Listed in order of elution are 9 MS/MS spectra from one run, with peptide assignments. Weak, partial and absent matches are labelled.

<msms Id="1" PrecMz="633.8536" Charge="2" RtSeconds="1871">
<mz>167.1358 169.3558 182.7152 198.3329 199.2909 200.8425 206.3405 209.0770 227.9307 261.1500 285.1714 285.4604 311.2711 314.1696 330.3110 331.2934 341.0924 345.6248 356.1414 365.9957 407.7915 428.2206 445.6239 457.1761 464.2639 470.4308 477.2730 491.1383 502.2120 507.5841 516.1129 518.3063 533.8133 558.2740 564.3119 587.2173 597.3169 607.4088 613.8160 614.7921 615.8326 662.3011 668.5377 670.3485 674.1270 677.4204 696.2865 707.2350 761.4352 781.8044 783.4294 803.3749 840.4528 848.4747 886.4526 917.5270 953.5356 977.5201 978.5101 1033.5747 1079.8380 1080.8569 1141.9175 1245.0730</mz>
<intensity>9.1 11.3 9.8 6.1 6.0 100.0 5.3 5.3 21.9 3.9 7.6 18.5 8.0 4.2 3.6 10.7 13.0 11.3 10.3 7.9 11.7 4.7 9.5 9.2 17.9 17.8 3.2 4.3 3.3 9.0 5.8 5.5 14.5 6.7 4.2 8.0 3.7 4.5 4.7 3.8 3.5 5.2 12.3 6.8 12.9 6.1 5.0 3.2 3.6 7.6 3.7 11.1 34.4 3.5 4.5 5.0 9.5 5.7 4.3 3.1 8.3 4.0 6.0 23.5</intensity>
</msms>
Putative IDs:
1) AELIGLEISHGK | 90%
Formula: C56H95N15O18 | Precursor mass error: -4.2 ppm | Species: Bombyx mori | Observed mass: 1265.693 Da
Interpreted peaks: [(314.1696, "b3"), (428.2206, "y4"), (477.2730, "y9^2"), (533.8133, "y10^2"), (670.3485, "y6"), (783.4294, "y7"), (840.4528, "y8"), (953.5356, "y9")]

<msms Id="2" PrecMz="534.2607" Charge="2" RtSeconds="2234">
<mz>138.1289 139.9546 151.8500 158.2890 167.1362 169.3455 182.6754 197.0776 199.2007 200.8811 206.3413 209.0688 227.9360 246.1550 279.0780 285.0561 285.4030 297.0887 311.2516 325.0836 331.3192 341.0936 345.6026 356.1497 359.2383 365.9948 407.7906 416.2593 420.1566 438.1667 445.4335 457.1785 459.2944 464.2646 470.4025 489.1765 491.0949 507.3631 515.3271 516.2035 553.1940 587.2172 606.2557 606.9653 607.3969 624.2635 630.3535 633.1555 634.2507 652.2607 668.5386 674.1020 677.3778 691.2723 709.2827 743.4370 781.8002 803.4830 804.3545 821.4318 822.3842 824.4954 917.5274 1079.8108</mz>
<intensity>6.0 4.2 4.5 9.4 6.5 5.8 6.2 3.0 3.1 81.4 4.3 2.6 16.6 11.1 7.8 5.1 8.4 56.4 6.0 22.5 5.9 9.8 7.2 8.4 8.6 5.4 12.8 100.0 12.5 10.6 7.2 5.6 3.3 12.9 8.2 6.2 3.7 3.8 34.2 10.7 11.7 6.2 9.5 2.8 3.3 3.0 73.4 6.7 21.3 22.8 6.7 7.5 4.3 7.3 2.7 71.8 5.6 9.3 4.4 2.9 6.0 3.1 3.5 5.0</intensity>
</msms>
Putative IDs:
1) C[+58.0055]YLDVGLAR | 90%
Species: Bombyx mori | Observed mass: 1066.507 Da
Interpreted peaks: [(246.1550, "y2"), (297.0887, "a2"), (325.0836, "b2"), (359.2383, "y3"), (416.2593, "y4"), (420.1566, "b3-18"), (438.1667, "b3"), (515.3271, "y5"), (553.1940, "b4"), (624.2635, "a5"), (630.3535, "y6"), (634.2507, "b5-18"), (652.2607, "b5"), (691.2723, "b6-18"), (709.2827, "b6"), (743.4370, "y7"), (804.3545, "b7-18")]

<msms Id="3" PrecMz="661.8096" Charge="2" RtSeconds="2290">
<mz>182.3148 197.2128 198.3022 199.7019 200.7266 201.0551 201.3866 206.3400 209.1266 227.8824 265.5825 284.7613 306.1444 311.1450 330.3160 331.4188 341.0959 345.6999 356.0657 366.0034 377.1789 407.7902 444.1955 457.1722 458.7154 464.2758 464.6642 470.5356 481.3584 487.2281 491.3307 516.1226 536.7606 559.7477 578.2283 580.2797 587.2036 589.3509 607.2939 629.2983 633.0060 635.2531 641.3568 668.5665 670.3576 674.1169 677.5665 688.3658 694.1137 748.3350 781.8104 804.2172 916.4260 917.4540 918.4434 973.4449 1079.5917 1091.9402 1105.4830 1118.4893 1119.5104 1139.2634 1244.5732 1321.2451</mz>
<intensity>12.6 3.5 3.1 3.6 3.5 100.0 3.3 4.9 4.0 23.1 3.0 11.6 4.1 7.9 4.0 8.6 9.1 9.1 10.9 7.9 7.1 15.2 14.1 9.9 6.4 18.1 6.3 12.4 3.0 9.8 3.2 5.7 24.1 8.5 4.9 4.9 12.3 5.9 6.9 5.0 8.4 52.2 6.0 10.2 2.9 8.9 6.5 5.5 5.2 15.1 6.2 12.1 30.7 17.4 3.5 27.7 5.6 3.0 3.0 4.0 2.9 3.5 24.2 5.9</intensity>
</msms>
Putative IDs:
1) YSVGPALGC[+58.0055]AGGGR | 90%
Observed mass: 1321.605 Da
Interpreted peaks: [(458.7154, "y10^2"), (487.2281, "y11^2"), (536.7606, "y12^2"), (578.2283, "y6"), (580.2797, "y13^2"), (635.2531, "y7"), (670.3576, "b7-18"), (688.3658, "b7"), (748.3350, "y8"), (916.4260, "y10"), (973.4449, "y11")]

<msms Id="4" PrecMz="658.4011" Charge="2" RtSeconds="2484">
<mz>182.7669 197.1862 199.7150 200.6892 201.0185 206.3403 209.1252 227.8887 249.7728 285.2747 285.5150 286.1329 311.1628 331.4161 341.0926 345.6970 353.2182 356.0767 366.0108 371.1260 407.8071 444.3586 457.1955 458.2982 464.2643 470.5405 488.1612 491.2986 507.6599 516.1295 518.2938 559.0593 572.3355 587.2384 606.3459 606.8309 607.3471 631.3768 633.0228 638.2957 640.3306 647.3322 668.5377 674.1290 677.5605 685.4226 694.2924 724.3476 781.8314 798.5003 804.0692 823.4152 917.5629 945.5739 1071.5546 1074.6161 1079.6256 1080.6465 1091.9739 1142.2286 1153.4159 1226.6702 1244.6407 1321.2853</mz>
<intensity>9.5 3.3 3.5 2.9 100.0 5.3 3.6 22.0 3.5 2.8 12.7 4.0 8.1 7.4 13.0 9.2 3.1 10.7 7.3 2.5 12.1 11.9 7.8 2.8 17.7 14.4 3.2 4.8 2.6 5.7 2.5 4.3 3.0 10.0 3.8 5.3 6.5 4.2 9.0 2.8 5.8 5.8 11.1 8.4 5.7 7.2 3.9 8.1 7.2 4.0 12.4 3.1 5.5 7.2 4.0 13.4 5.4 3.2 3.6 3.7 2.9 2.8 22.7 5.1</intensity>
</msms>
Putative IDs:
1) LKEFIINPTLK | 45%
2) LKEFIINPTIK | 45%
Observed mass: 1314.788 Da
Interpreted peaks (best match): [(353.2182, "b3-18"), (458.2982, "y4"), (518.2938, "b4"), (572.3355, "y5"), (631.3768, "b5"), (685.4226, "y6"), (798.5003, "y7"), (945.5739, "y8"), (1074.6161, "y9")]

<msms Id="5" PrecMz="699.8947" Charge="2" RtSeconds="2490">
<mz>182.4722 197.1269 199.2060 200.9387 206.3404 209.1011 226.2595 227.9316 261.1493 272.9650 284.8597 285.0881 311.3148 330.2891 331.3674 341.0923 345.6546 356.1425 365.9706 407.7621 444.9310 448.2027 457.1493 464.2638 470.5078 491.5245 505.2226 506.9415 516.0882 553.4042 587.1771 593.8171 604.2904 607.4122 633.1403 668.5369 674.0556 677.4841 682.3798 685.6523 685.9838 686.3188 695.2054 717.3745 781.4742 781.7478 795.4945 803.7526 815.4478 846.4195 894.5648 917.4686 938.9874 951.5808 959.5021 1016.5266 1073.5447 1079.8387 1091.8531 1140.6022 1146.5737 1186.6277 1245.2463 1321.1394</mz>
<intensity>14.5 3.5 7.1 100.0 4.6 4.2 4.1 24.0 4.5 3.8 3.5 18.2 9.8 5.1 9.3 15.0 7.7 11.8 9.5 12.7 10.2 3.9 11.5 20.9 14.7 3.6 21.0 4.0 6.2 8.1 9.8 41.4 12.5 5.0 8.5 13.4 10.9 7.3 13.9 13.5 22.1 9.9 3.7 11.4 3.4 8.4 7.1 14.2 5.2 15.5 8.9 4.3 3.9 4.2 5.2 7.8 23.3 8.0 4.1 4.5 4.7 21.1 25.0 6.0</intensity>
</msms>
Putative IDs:
1) LVLGGLEIVGDDAK | 99%
Formula: C62H107N15O21 | Precursor mass error: -1.2 ppm | Observed mass: 1397.775 Da
Interpreted peaks: [(448.2027, "y4"), (505.2226, "y5"), (593.8171, "y12^2"), (604.2904, "y6"), (717.3745, "y7"), (795.4945, "b8"), (846.4195, "y8"), (894.5648, "b9"), (951.5808, "b10"), (959.5021, "y9"), (1016.5266, "y10"), (1073.5447, "y11"), (1186.6277, "y12")]

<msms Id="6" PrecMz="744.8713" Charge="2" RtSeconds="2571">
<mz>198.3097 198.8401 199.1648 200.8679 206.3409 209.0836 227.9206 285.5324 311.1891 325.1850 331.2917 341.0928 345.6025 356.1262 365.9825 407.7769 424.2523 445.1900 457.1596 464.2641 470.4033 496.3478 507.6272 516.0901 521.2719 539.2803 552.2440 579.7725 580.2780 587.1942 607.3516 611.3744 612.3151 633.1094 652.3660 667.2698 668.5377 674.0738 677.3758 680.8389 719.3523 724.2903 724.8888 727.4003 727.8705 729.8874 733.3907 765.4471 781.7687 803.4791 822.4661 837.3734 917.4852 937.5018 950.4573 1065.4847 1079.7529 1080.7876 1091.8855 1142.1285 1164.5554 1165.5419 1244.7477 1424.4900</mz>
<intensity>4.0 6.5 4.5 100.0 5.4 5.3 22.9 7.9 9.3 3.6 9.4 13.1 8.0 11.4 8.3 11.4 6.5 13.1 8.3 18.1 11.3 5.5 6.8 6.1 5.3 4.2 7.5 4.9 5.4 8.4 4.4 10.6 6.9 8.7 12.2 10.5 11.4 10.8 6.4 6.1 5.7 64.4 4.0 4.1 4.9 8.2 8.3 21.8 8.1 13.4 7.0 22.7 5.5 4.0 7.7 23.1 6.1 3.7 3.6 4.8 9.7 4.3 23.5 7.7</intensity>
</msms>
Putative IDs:
1) AGPVVDILGDEM[Oxidation]TR | 99%
Formula: C62H105N17O23S | Precursor mass error: -0.6 ppm | Species: Bombyx mori | Observed mass: 1487.728 Da
Interpreted peaks: [(325.1850, "b4"), (424.2523, "b5"), (521.2719, "b6-18"), (539.2803, "b6"), (552.2440, "y4"), (652.3660, "b7"), (667.2698, "y5"), (680.8389, "y12^2"), (724.2903, "y6"), (765.4471, "b8"), (822.4661, "b9"), (837.3734, "y7"), (937.5018, "b10"), (950.4573, "y8"), (1065.4847, "y9"), (1164.5554, "y10")]

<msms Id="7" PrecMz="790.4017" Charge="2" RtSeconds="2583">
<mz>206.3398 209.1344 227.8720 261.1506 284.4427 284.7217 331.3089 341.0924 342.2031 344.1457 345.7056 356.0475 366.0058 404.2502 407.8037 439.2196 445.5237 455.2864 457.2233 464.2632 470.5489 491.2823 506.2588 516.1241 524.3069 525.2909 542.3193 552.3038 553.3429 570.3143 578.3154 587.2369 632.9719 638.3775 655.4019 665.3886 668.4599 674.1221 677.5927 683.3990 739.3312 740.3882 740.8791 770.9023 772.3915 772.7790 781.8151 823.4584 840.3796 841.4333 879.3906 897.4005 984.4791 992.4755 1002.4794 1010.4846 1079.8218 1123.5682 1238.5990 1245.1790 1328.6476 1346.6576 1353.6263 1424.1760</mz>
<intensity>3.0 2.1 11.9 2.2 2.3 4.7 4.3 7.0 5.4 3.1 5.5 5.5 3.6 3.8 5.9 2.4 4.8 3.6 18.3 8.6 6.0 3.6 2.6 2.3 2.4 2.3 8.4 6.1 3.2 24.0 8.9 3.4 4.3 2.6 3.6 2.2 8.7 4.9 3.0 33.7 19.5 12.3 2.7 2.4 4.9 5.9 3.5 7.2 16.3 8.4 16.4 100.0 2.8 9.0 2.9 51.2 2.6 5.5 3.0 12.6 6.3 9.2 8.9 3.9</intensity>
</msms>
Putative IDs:
1) ILDDILGTC[+58.0055]SSGISK | 90%
Observed mass: 1578.789 Da
Interpreted peaks: [(342.2031, "b3"), (344.1457, "internal LDD"), (404.2502, "y4"), (439.2196, "b4-18"), (491.2823, "y5"), (542.3193, "a5"), (552.3038, "b5-18"), (570.3143, "b5"), (578.3154, "y6"), (655.4019, "a6"), (665.3886, "b6-18"), (683.3990, "b6"), (739.3312, "y7"), (823.4584, "b8-18"), (840.3796, "y8"), (879.3906, "y9-18"), (897.4005, "y9"), (984.4791, "b9-18"), (992.4755, "y10-18"), (1002.4794, "b9"), (1010.4846, "y10"), (1123.5682, "y11"), (1238.5990, "y12"), (1328.6476, "b13-18"), (1346.6576, "b13"), (1353.6263, "y13")]

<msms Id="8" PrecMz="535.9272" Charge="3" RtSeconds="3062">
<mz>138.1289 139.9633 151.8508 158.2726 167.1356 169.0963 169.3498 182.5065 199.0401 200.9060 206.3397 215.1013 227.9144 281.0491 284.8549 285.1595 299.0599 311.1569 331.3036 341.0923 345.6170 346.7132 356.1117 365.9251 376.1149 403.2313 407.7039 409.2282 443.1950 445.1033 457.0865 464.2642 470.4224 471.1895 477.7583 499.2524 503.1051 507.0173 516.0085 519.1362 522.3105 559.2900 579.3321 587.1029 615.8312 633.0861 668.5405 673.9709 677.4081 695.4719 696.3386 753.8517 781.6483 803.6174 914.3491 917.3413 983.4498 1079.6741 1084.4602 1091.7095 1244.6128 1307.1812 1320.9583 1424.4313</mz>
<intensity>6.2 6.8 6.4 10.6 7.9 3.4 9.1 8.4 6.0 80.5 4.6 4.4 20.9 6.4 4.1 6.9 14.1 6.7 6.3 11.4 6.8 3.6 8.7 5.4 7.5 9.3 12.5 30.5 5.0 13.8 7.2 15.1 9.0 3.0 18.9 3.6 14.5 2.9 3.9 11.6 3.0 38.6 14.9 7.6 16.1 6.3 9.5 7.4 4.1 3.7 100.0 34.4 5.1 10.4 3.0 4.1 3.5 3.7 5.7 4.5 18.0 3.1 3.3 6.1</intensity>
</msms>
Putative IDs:
1) VDC[+58.0055]LYFDLGLPHR | 90%
Observed mass: 1604.760 Da
Interpreted peaks: [(215.1013, "b2"), (346.7132, "y6^2"), (376.1149, "b3"), (409.2282, "y3"), (471.1895, "b4-18"), (477.7583, "y8^2"), (522.3105, "y4"), (559.2900, "y9^2"), (579.3321, "y5"), (615.8312, "y10^2"), (696.3386, "y11^2"), (753.8517, "y12^2"), (914.3491, "b7"), (1084.4602, "b9")]

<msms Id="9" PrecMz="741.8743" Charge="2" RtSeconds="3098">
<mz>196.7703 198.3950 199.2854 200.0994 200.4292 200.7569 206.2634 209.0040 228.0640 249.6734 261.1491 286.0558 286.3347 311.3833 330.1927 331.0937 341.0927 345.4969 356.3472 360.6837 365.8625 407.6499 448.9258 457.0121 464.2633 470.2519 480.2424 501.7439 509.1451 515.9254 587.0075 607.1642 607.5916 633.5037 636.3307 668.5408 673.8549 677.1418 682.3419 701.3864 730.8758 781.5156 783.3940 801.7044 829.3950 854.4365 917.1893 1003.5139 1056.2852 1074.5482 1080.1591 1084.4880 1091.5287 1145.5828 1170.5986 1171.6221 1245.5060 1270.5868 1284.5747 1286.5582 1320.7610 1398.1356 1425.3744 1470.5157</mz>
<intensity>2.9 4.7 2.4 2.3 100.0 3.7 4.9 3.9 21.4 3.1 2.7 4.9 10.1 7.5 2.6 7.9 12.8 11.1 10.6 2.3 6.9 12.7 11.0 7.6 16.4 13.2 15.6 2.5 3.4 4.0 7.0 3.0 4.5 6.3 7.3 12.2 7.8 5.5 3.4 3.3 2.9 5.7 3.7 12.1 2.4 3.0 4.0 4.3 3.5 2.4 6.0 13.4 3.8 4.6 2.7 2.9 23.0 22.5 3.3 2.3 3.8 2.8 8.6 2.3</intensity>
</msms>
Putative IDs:
1) IVSVDDAFGVAFDK | 90%
Formula: C68H103N15O22 | Precursor mass error: -4.2 ppm | Species: Bombyx mori | Observed mass: 1481.734 Da
Interpreted peaks: [(480.2424, "y4"), (636.3307, "y6"), (682.3419, "b7-18"), (783.3940, "y7"), (854.4365, "y8"), (1074.5482, "b11"), (1084.4880, "y10"), (1270.5868, "y12")]

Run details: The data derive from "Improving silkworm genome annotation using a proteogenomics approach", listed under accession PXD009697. The material is from Bombyx mori. Proteogenomic reannotation of the silkworm genome using about 9.8 million mass spectra pooled from earlier proteomics analyses of many silkworm tissues (silk glands, gonads, head, brain, endocrine glands, hemolymph, fat body, embryo) of domestic silkworm and posterior silk gland of wild silkworm. Spectra were searched to find new genes, splice variants and corrected gene models. Proteins extracted, separated by SDS-PAGE, in-gel digested; peptides analysed by shotgun nanoflow LC-MS/MS on an Ettan MDLC system coupled to an LTQ-Orbitrap. Digest: trypsin. Which instrument? LTQ Orbitrap.